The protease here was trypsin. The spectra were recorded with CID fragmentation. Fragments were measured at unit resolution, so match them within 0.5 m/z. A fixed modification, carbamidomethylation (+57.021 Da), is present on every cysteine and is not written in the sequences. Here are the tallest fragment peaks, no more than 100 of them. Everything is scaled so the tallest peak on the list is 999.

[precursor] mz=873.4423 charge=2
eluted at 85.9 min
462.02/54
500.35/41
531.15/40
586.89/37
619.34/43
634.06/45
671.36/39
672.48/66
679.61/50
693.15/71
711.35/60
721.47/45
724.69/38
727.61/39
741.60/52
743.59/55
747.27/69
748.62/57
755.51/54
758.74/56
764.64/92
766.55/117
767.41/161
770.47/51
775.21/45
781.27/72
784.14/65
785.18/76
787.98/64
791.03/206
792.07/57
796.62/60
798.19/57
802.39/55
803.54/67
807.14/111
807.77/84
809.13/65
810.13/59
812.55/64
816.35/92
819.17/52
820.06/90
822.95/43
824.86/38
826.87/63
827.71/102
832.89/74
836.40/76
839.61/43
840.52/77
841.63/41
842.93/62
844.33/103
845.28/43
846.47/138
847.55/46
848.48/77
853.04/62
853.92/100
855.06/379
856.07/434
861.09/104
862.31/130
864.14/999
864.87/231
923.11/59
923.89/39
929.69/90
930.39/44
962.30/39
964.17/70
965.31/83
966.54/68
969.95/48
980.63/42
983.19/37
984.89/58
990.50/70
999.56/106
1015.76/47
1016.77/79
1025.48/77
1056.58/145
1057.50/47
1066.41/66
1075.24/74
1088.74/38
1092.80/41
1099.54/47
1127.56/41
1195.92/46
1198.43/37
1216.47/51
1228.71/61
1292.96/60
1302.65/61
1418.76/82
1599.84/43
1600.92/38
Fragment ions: 672.48 y6, 999.56 y9, 1056.58 y10, 1418.76 y13, 766.55 y14++, 747.27 b7, 844.33 b8, 1302.65 b12, 1599.84 b15, 816.35 a8, 864.14 parent-H2O++, 845.28 b8 isotope, 1057.50 y10 isotope, 1600.92 b15 isotope
Proposed peptide: VDLSDCGPMVLDALLK, 95%
PTMs: only the fixed ones
Share of listed intensity explained: 24%
Stretches of unproven order: V1-D2, S4-C6, M9-V10, L11-D12, A13-L15